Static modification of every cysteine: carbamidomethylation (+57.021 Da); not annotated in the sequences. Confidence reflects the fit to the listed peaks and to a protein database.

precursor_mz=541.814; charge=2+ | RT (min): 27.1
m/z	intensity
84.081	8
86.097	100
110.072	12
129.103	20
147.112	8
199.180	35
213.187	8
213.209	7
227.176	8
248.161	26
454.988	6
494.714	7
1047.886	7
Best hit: IIAAHTIDTK, probability 0.90
Mods: none
Chemical formula: C48H83N13O15
Monoisotopic mass: 1081.6132 Da
Backbone bonds with an ion: 3 of 9
Order not fixed by the main ion series: A3-D8
Ions assigned: 84.081 = K-NH3 immonium, 86.097 = L/I immonium, 110.072 = H immonium, 129.103 = y1-H2O+, 147.112 = y1+, 199.180 = a2+, 227.176 = b2+, 248.161 = y2+

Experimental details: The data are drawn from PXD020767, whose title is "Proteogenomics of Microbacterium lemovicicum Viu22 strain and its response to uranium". Species sampled: Microbacterium sp. LEw-1055. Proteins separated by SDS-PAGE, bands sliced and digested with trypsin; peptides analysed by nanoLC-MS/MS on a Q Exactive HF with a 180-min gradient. Enzymatic digestion was performed using trypsin. Recorded on Q Exactive HF.